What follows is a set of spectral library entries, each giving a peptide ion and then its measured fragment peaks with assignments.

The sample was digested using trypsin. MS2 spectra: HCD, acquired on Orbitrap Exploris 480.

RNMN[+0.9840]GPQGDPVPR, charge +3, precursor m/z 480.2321
[102.055, 11]
[104.053, 6] = immonium M
[110.071, 32]
[112.087, 7] = immonium R-NH3
[115.086, 24]
[129.102, 54]
[130.087, 11]
[136.076, 5]
[143.118, 38]
[147.113, 22]
[153.103, 7]
[169.134, 8]
[171.113, 15]
[173.092, 7]
[175.119, 27] = y1
[187.144, 6]
[199.180, 5]
[201.124, 5]
[215.138, 5]
[226.119, 17] = internal PQ
[234.650, 10] = y4++
[237.134, 9]
[252.098, 5]
[253.094, 10]
[255.145, 6] = y2-NH3
[272.171, 19] = y2
[276.168, 6]
[313.148, 10]
[334.692, 12]
[352.161, 8]
[355.210, 7]
[371.241, 9] = y3
[381.143, 9]
[398.167, 10] = internal N[+0.9840]GPQ
[402.191, 7] = b3
[433.227, 7] = y8++
[467.242, 7]
[468.292, 100] = y4
[471.743, 6]
[472.245, 7]
[473.285, 8]
[517.218, 18] = b4
[528.239, 7]
[546.247, 8] = a5
[556.235, 6] = b5-H2O
[574.240, 82] = b5
[575.236, 21]
[583.321, 6] = y5
[600.804, 7]
[630.362, 6]
[640.341, 25] = y6
[655.349, 6]
[664.307, 7]
[668.370, 16]
[670.319, 6]
[684.356, 7]
[688.313, 6]
[751.369, 8] = y7-NH3
[768.409, 10]
[769.396, 5]
[813.397, 11]
[884.431, 6]
[886.343, 6]
[971.415, 8]
P(correct): 98%

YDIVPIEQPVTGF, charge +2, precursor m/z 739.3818
[101.071, 7] = immonium Q
[102.055, 7] = immonium E
[104.053, 6]
[120.080, 34] = immonium F
[127.086, 15]
[129.102, 11]
[136.075, 25] = immonium Y
[143.118, 9]
[147.113, 9]
[159.076, 25] = internal TG
[166.086, 63] = y1
[169.097, 10]
[169.133, 14] = internal VP-CO
[177.102, 9]
[183.149, 24] = internal PI-CO
[185.165, 13]
[197.127, 16] = internal VP
[201.123, 9] = internal VT
[211.143, 17] = internal PI
[223.107, 46] = y2
[229.117, 7] = internal DI
[234.145, 8]
[240.171, 10]
[251.103, 6] = a2
[258.123, 9]
[268.165, 8]
[279.097, 50] = b2
[298.178, 16]
[324.155, 41] = y3
[328.186, 6] = internal DIV
[340.186, 26] = internal PIE
[357.214, 7]
[364.186, 14] = a3
[383.194, 15]
[392.181, 100] = b3
[463.255, 12] = a4
[468.244, 56] = internal PIEQ
[489.233, 7]
[491.246, 18] = b4
[496.274, 34]
[520.276, 59] = y5
[554.762, 9]
[555.272, 6]
[588.299, 7] = b5
[609.358, 31]
[630.321, 12] = y6-H2O
[631.316, 7]
[636.368, 6]
[648.335, 12] = y6
[664.364, 30] = internal PIEQPV
[747.398, 10]
[765.408, 17]
[822.439, 13]
[845.404, 6]
[859.423, 8]
[912.357, 7]
[958.484, 19] = b8
[969.488, 6]
[970.499, 6]
[987.515, 47] = y9
[1044.510, 6]
[1108.514, 17]
[1125.544, 9]
[1195.569, 6]
P(correct): 99%